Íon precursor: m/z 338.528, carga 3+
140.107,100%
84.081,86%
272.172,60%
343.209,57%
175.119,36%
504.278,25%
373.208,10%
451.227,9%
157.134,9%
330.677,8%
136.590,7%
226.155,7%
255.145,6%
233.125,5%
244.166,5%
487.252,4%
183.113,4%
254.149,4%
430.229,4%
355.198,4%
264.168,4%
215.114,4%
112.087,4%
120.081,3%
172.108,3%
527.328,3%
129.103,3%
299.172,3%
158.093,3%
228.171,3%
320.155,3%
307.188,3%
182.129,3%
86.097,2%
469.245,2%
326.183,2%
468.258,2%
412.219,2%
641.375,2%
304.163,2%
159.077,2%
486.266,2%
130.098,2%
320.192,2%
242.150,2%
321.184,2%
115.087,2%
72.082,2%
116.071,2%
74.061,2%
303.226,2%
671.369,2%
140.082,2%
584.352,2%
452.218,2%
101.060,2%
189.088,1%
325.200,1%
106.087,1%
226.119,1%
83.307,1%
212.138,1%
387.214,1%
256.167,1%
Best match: [Propionyl]-KSTGGK[Propionyl]APR, 60%; K[Propionyl]STGGK[Propionyl]APR, 30%
Measured neutral mass: 1012.562 Da
Peak labels for the first candidate:
74.061: immonium T
84.081: immonium K-NH3
112.087: immonium R-NH3
136.590: y2++
157.134: a1
158.093: y1-NH3
159.077: internal TG
172.108: y3++
175.119: y1
189.088: internal ST
228.171: internal K[Propionyl]A-CO
242.150: internal GK[Propionyl]
244.166: a2
254.149: b2-H2O
255.145: y2-NH3
256.167: internal K[Propionyl]A
264.168: y4++
272.172: y2
299.172: internal GGK[Propionyl]
325.200: y3-H2O
326.183: y3-NH3
343.209: y3
355.198: b3-H2O
373.208: b3
412.219: b4-H2O
430.229: b4
469.245: b5-H2O
487.252: b5
527.328: y4
584.352: y5
641.375: y6
671.369: b6

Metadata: The sample derives from Homo sapiens. The study asks how pediatric glioma histone H3.3 mutations (K27M, G34R, G34V) affect histone modifications alongside aberrant DNA repair. U2OS cells expressing SNAP-tagged wild-type or mutant H3.3 were extracted, and histone bands were profiled for post-translational modifications by label-free LC-MS/MS, with solvent blanks included. The sample was digested using trypsin. Which instrument and fragmentation? Q Exactive HF and HCD.